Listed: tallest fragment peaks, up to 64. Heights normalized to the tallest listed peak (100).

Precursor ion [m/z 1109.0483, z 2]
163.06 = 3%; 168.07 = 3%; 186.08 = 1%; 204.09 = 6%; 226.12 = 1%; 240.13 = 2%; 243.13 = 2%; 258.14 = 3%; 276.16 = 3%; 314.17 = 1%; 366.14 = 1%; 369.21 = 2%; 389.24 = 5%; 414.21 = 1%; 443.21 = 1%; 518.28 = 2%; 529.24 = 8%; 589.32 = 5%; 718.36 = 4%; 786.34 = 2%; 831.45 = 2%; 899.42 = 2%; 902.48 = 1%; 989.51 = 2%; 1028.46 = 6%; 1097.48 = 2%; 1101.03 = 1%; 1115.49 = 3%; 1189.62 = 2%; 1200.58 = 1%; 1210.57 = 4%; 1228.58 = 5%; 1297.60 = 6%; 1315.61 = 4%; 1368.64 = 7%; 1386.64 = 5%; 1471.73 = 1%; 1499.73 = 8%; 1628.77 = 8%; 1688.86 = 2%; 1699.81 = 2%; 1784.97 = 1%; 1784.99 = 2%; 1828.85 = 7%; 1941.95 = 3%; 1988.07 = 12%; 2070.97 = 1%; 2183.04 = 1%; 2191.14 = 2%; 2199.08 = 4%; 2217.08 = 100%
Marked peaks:
- 2217.08: prec
- 529.24: b4
- 1499.73: b13
- 1628.77: b14
- 1368.64: b12-H2O
- 1828.85: b16
- 1297.60: b11-H2O
- 1028.46: b8
- 389.24: y3
- 1228.58: b10
- 1386.64: b12
- 589.32: y5
- 1315.61: b11
- 718.36: y6
- 1210.57: b10-H2O
- 276.16: y2
- 258.14: y2-H2O
- 1115.49: b9
- 1941.95: b17
- 786.34: b6
- 989.51: y9
- 518.28: y4
- 1097.48: b9-H2O
- 1699.81: b15
- 831.45: y7
- 899.42: b7
- 243.13: int. EL
- 1189.62: y11
- 1688.86: y15
- 1200.58: a10
- 902.48: y8
- 2070.97: b18
- 414.21: b3
- 314.17: int. AIE
- 443.21: int. IEAE
- 1471.73: a13
Peptide call: (cam)-RAEDQELESLSAIEAELEK
Match confidence: 45%
Could also be: RAE(cam)DQELESLSAIEAELEK (15%); something unlisted (40%)
Precursor neutral mass: 2216.082 Da

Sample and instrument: Organism: Mus musculus. The enzyme used for digestion was trypsin. Measurements were performed with timsTOF as the instrument. Multiply charged fragments may be listed at their singly charged m/z, since the data were charge-deconvoluted.